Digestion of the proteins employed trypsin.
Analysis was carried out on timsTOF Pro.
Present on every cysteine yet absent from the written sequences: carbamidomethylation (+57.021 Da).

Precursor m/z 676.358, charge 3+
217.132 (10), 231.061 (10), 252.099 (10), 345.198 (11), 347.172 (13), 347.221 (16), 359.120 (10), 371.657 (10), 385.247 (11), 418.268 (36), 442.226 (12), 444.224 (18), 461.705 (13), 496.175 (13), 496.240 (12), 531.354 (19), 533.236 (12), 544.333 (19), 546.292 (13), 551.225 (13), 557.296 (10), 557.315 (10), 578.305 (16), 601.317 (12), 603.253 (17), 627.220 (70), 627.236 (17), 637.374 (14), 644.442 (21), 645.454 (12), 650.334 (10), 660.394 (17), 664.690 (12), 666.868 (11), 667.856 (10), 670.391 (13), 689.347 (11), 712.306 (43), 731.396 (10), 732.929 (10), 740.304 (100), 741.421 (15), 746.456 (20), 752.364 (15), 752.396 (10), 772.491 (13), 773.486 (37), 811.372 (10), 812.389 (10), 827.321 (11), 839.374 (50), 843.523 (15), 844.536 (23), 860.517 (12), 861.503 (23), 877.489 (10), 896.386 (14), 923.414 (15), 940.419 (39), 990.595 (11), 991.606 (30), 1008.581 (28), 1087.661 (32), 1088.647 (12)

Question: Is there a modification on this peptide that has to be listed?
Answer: None to report.

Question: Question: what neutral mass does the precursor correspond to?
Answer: M = (m/z − 1.00728) × 3 = 2026.052 Da.

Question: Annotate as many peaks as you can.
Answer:
418.268: y(4)
531.354: y(5)
644.442: y(6)
772.491: y(7)
843.523: y(8)
990.595: y(9)
1087.661: y(10)
544.333: y(10)++
496.175: b(4)
627.220: b(5)
740.304: b(6)
839.374: b(7)
940.419: b(8)
461.705: b(8)-H2O++
712.306: a(6)
347.172: int. FAQ
359.120: int. QDD
385.247: int. LLAS
444.224: int. PFAQ
670.391: int. PFAQLL

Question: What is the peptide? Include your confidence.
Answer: HQDDMIVTPFAQLLASLK - very high, 99%

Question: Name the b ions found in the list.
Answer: b4, b5, b6, b7 and b8.

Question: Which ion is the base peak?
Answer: You are looking at b(6) at m/z 740.304, which corresponds to the first 6 residues (HQDDMI), charge 1+.

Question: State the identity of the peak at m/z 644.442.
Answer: m/z 644.442 = y(6); the last 6 residues (LLASLK), charge 1+.

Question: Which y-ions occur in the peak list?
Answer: y4, y5, y6, y7, y8, y9 and y10.